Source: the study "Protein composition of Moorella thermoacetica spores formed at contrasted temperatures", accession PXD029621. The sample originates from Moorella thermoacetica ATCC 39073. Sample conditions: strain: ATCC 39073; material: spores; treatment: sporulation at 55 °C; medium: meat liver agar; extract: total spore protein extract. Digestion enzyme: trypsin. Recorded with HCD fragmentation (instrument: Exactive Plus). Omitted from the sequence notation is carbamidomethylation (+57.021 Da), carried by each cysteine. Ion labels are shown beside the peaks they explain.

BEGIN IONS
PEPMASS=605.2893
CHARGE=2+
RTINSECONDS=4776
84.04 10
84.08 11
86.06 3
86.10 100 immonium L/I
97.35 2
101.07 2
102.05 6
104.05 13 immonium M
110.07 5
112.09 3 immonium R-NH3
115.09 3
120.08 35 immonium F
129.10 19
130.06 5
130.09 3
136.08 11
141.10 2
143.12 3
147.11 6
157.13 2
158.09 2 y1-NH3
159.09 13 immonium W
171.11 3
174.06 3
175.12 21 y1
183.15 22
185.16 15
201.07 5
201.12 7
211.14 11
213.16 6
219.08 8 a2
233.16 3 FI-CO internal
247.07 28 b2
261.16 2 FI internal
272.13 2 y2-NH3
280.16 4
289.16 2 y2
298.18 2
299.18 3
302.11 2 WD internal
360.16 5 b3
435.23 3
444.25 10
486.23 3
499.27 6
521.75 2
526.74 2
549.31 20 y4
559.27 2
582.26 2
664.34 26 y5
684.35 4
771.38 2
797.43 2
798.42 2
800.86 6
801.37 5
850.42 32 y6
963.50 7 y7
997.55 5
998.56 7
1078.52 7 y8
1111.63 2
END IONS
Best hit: MDIWDFINR (prob. 0.99)
Molecular formula: C55H80N14O15S
Theoretical neutral mass: 1208.5648 Da
Mass error: -0.6 ppm
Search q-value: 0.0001
Protein match: Heterodisulfide reductase subunit A-like protein (Moth_2220, Q2RGD0)
Residues: 23-31
Protein's organism: Moorella thermoacetica
Residues whose order the peaks leave open: F6-I7